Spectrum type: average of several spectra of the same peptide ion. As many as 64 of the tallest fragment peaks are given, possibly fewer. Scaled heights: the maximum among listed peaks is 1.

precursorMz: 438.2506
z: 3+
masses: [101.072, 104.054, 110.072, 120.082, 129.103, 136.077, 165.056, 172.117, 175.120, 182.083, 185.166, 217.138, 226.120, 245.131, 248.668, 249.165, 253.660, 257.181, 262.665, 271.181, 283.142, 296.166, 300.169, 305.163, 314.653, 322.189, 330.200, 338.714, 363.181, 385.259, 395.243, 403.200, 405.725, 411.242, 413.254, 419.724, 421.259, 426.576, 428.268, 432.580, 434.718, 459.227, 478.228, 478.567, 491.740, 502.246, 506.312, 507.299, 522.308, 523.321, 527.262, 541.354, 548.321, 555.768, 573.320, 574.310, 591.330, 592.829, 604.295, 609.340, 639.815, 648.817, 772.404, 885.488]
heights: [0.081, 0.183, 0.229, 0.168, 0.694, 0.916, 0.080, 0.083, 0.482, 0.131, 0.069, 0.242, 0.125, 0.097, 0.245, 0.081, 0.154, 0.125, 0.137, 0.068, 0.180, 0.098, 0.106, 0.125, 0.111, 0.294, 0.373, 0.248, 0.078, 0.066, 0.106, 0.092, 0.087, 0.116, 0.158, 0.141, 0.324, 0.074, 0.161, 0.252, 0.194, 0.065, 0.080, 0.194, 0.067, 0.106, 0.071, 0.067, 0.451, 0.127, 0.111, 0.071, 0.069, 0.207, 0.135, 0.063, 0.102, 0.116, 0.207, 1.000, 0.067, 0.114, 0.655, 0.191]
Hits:
* KGNKLYSTVFR [0.99]
Elemental formula: C60H97N17O16 | Calculated mass: 1311.7299 Da | Intensity explained: 52% | Bond coverage: 9 of 10 | Organism: Escherichia coli
Assignments:
mz,ion
609.340,y5
136.077,imm(Y)
772.404,y6
175.120,y1
522.308,y4
421.259,y3
322.189,y2
432.580,precursor-NH3+++
885.488,y7
283.142,b3-NH3
120.082,imm(F)
428.268,b4
413.254,internal-GNKL
262.665,b5-NH3++
523.321,y4 isotope
411.242,b4-NH3
592.829,y10++
300.169,b3
591.330,y5-H2O
296.166,y5-H2O++
541.354,b5
271.181,b5++
507.299,y8++

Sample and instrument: The sample material stems from Escherichia coli. Peptide fragmentation: HCD.